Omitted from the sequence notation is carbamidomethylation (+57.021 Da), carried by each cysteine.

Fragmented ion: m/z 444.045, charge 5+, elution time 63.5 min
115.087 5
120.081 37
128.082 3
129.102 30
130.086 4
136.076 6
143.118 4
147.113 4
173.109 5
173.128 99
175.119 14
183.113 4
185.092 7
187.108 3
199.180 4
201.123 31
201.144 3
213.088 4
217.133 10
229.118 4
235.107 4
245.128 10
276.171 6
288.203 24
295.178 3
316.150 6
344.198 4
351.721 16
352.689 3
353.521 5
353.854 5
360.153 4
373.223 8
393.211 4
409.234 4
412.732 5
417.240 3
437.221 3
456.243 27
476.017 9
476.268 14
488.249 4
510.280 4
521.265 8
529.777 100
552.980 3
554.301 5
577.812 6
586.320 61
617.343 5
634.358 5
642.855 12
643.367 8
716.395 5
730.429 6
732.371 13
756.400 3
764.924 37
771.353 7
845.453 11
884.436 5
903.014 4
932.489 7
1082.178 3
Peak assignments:
120.081: F immonium
173.128: a2
175.119: y1
183.113: b2-H2O
185.092: DP-CO internal
201.123: b2
213.088: DP internal
217.133: PF-CO internal
229.118: LD internal
235.107: FS internal
245.128: PF internal
276.171: FK internal
288.203: y2
316.150: b3
353.521: y8^3
353.854: y8^3 iso1
360.153: DPF internal
373.223: PFK internal
393.211: b7^2
412.732: y6^2
417.240: y3
456.243: y7^2
488.249: DPFK internal
510.280: y12^3
521.265: y8-NH3^2
529.777: y8^2
552.980: y13^3
554.301: y4
577.812: y9-NH3^2
586.320: y9^2
617.343: PFKPF internal
634.358: y15^3
642.855: y10^2
716.395: y11^2
730.429: PFKPFI internal
756.400: y12-NH3^2
764.924: y12^2
932.489: b8
Top candidate: SLDPFKPFIIFSNRHEIR, probability 99%
Calculated mass: 2215.1902 Da | Explained intensity: 77% | Bond coverage: 14 of 17 | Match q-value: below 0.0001 | Order not shown by the fragments: S1-L2, P4-F5, N13-R14

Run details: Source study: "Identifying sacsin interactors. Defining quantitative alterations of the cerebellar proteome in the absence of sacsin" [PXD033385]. The study's record names Homo sapiens and Mus musculus. Conditions of this sample: strain: C57BL/6; material: cerebellum; genotype: Sacs knockout; extract: whole tissue lysate (8 M urea); method: Orbitrap Exploris 480. Digested with trypsin. Ion dissociation was performed by HCD.